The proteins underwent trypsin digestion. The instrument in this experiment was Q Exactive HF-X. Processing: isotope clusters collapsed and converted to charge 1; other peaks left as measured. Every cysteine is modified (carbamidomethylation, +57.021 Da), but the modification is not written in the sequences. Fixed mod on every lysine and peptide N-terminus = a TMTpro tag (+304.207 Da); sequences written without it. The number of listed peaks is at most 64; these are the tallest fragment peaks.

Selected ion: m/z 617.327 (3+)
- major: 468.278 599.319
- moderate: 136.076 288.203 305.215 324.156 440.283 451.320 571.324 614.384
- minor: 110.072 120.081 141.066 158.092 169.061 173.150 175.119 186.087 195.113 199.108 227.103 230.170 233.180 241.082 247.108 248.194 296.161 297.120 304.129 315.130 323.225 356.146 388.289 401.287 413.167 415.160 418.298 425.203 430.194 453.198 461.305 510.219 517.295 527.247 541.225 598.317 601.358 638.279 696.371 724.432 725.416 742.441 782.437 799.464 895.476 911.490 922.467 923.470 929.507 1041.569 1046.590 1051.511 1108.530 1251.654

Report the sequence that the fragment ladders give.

Converting the precursor at m/z 617.327 (3+) to neutral mass gives 1848.959 Da.

y ions read from the C-terminal end; the starting point is water plus a proton (19.018):
y1 451.320: +432.302 = K(+304.21)
y2 614.384: +163.064 = Y
y3 742.441: +128.057 = Q
y4 799.464: +57.023 = G
y ion 1251.654: +452.190 = residues left unassigned
Last y ion to MH+: 598.31 = a mass that would fit F + M(+15.99), or M + Y, after taking off the terminal +304.21

The b series is read from the N-terminus and starts from a proton (1.007):
b1 468.278: +467.271 = Y with the terminal +304.21
b2 599.319: +131.041 = M
b3 696.371: +97.052 = P
b5 922.467: +226.096 = a mass that would fit E + P
b6 1051.511: +129.044 = E
b7 1108.530: +57.019 = G
Delta (MH+ - H2O - last b): 723.43 = residues left unassigned

So far the sequence reads YMP[226.096]EGQYK, with masses in place of the unread parts.

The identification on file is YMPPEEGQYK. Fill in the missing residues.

226.096: PE, 226.095 by calculation
Calculated mass 1848.958 Da; observed 1848.959 Da.

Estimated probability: 0.99
Annotated peaks:
136.08,imm Y
158.09,internal GQ-CO
186.09,internal GQ
195.11,internal PP
199.11,internal PE-CO
227.10,internal PE
297.12,internal EGQ-H2O
305.22,whole tag
315.13,internal EGQ
324.16,internal PPE
356.15,internal PEE
413.17,internal PEEG
440.28,a1
451.32,y1
453.20,internal PPEE
468.28,b1
510.22,internal PPEEG
541.23,internal PEEGQ
571.32,a2
599.32,b2
614.38,y2
638.28,internal PPEEGQ
696.37,b3
724.43,y3-H2O
725.42,y3-NH3
742.44,y3
782.44,y4-NH3
799.46,y4
922.47,b5
1051.51,b6
1108.53,b7
1251.65,y8